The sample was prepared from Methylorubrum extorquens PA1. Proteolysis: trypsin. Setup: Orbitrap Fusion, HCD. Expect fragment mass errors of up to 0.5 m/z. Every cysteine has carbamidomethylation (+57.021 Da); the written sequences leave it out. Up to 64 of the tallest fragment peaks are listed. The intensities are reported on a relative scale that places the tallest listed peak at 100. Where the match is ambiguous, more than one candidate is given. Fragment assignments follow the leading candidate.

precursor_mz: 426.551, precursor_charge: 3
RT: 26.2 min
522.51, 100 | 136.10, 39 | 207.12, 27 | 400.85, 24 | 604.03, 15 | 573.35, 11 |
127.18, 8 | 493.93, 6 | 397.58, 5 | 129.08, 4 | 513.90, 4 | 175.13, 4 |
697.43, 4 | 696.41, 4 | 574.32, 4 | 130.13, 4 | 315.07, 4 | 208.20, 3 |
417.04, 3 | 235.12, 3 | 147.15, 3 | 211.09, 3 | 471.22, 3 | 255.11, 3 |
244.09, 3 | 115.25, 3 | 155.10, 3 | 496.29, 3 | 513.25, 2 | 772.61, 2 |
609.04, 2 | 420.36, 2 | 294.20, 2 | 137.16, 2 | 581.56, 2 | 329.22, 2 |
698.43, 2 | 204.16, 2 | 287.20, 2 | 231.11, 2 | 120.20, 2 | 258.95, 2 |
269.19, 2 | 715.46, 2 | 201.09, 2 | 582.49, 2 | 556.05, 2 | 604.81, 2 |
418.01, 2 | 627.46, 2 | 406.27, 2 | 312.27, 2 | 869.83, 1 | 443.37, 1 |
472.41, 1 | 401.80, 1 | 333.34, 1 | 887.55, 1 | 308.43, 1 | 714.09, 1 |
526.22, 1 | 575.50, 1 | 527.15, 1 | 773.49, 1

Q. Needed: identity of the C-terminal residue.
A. Arginine, R.

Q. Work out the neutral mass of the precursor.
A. The value is 1276.631 Da, the product of (m/z − 1.00728) and 3.

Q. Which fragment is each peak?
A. [(175.13, "y1 +R"), (573.35, "y5"), (400.85, "y7++ +AR"), (493.93, "y9++ +GE"), (522.51, "y10++ +G"), (604.03, "y11++ +Y"), (235.12, "b2 +AY"), (255.11, "y2-NH3"), (207.12, "a2"), (136.10, "immonium Y"), (574.32, "y5 isotope")]

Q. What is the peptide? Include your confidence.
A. AYGGEARPFGPR
Assignment confidence: very high
Lower-ranked matches: none found

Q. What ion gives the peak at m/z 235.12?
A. Peak at m/z 235.12, assigned b2: the first 2 residues (AY), charge 1+.

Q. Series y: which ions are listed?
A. y1, y5, y7, y9, y10 and y11.

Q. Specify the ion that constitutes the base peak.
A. For m/z 522.51, the assignment is y10++: the last 10 residues (GGEARPFGPR), charge 2+.

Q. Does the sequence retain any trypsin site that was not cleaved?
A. No missed sites.